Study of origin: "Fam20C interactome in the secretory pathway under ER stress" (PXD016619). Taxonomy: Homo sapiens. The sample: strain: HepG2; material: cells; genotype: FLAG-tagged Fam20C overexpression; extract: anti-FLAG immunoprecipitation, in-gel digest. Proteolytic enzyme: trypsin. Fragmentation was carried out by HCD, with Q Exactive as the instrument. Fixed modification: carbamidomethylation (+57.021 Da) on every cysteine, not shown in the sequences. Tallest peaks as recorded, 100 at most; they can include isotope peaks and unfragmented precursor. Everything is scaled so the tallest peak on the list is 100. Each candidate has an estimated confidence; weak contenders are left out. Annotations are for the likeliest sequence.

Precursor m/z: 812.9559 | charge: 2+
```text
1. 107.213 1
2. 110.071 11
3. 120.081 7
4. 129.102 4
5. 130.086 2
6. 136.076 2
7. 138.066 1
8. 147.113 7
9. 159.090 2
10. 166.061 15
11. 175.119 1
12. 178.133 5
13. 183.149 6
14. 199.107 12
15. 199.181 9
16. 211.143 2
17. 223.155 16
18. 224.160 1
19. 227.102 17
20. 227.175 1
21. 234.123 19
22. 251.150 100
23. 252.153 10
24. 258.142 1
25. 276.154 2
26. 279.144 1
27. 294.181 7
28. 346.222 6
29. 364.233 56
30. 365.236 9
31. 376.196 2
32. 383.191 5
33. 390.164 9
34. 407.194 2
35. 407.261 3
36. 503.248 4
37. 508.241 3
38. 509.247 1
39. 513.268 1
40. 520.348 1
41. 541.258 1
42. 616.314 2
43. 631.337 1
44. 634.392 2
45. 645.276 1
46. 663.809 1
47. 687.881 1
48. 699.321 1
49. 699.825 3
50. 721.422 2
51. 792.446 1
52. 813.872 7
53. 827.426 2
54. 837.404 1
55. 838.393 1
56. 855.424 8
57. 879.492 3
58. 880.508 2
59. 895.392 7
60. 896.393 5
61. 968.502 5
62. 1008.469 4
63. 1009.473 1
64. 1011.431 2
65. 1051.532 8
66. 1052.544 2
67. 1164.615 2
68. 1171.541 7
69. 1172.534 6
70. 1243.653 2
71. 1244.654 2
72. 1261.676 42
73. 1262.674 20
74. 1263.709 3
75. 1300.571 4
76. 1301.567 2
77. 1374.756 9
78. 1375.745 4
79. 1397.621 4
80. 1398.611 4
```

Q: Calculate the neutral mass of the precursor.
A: The value is 1623.897 Da, the product of (m/z − 1.00728) and 2.

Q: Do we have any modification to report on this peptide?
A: No.

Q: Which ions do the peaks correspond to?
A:
147.113 y_1 +K
294.181 y_2 +F
407.261 y_3 +L
520.348 y_4 +L
634.392 y_5 +N
721.422 y_6 +S
792.446 y_7 +A
879.492 y_8 +S
1051.532 y_10 +GD
1164.615 y_11 +I
1261.676 y_12 +P
631.337 y_12++
1374.756 y_13 +L
687.881 y_13++
251.150 b_2 +LH
364.233 b_3 +L
129.102 y_1-H2O
130.086 y_1-NH3
1243.653 y_12-H2O
1244.654 y_12-NH3
346.222 b_3-H2O
223.155 a_2
183.149 internal LP-CO
199.181 internal LL-CO
211.143 internal LP
227.175 internal LL
383.191 internal PIGD
541.258 internal PIGDSA
110.071 imm H
120.081 imm F
224.160 a_2 isotope
252.153 b_2 isotope
365.236 b_3 isotope
1052.544 y_10 isotope
1262.674 y_12 isotope

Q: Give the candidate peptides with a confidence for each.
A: LHLPIGDSASNLLFK
Posterior probability: 0.99

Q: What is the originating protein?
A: CTP synthase 2 (CTPS2, Q9NRF8), residues 270 to 284.